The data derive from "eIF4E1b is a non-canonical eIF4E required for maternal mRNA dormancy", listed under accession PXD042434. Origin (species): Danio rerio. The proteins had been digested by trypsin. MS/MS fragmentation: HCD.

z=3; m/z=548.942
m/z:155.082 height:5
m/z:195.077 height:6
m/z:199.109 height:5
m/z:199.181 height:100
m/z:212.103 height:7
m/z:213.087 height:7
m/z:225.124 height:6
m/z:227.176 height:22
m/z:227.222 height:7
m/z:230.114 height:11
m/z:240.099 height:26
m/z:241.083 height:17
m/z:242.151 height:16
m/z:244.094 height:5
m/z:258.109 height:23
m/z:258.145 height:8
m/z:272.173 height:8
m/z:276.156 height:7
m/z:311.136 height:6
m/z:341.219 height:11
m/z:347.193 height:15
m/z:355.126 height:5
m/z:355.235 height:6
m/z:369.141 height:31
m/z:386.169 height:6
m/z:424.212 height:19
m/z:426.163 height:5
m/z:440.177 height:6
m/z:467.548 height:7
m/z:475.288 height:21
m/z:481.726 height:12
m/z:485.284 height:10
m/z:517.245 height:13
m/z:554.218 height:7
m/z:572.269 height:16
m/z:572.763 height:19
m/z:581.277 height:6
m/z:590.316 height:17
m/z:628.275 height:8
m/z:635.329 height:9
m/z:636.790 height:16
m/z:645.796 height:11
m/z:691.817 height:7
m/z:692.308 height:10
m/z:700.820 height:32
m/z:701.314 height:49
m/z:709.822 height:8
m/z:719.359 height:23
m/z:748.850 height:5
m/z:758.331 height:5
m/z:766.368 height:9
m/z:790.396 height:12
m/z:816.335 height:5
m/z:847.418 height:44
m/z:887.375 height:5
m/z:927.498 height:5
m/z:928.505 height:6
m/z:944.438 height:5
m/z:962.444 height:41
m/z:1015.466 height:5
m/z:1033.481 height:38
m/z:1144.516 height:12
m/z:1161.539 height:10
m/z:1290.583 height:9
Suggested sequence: LLQEQADGAEDKAEK (prob. 99%)
Calculated monoisotopic mass: 1643.8002 Da; Cleavages seen: 13 of 14; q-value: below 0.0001; Precursor neutral mass: 1643.804 Da
Ions assigned: 199.18 a2; 701.31 y13-NH3²⁺; 847.42 y8; 962.44 y9; 1033.48 y10; 700.82 y13-H2O²⁺; 240.10 internal-QE-H2O; 258.11 internal-QE; 719.36 y6; 227.18 b2; 475.29 y4; 424.21 y8²⁺; 572.76 y11-NH3²⁺; 590.32 y5; 572.27 y11-H2O²⁺; 242.15 internal-LQ; 636.79 y12-H2O²⁺; 347.19 y3; 517.25 y10²⁺; 481.73 y9²⁺; 1144.52 y11-NH3; 790.40 y7; 645.80 y12²⁺; 230.11 internal-QE-CO; 1161.54 y11; 1290.58 y12; 766.37 y14²⁺; 258.15 y2-H2O; 709.82 y13²⁺; 276.16 y2; 355.24 b3; 386.17 internal-QEQ; 581.28 y11²⁺; 244.09 internal-ADG; 1015.47 y10-H2O; 944.44 y9-H2O